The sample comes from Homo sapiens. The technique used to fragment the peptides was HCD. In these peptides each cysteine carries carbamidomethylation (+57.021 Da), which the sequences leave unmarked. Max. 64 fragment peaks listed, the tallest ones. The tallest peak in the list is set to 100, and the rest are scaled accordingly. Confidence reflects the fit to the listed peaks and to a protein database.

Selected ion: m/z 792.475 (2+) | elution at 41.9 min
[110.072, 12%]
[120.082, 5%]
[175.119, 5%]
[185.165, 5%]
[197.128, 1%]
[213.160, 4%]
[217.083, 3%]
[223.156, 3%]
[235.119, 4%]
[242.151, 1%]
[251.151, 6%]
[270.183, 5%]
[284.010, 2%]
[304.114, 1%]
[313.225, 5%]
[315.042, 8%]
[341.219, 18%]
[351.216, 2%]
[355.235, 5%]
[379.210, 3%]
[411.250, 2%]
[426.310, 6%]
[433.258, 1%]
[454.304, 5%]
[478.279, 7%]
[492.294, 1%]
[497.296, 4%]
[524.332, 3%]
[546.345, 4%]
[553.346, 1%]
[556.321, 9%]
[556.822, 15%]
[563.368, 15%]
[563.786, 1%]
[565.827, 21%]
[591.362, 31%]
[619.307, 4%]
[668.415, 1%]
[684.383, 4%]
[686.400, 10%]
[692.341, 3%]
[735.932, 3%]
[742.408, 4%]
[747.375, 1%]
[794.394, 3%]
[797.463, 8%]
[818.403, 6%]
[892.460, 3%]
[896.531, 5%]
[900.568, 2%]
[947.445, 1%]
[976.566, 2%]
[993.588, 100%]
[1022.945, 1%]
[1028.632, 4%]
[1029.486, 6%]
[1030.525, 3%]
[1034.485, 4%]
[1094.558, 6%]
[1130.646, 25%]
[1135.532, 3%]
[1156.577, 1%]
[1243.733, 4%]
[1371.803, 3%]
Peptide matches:
- IVGAIHPVIQPVGQR | 99%
Calculated monoisotopic mass: 1582.9307 Da
Matched intensity: 75%
Source protein: Raftlin-2 (RFTN2, Q52LD8)
Location: 75-89
Taxon: Homo sapiens
Observed mass: 1582.935 Da
Order taken from the database: P11-Q14
What each peak is:
175.119 y1
556.321 y5
684.383 y6
797.463 y7
896.531 y8
993.588 y9
497.296 y9^2
1130.646 y10
565.827 y10^2
1243.733 y11
1371.803 y13
686.400 y13^2
735.932 y14^2
213.160 b2
270.183 b3
341.219 b4
454.304 b5
591.362 b6
900.568 b9
1028.632 b10
976.566 y9-NH3
185.165 a2
313.225 a4
426.310 a5
563.368 a6
197.128 int PV
223.156 int IH-CO
235.119 int HP
242.151 int IQ
251.151 int IH
379.210 int GAIH
110.072 immonium H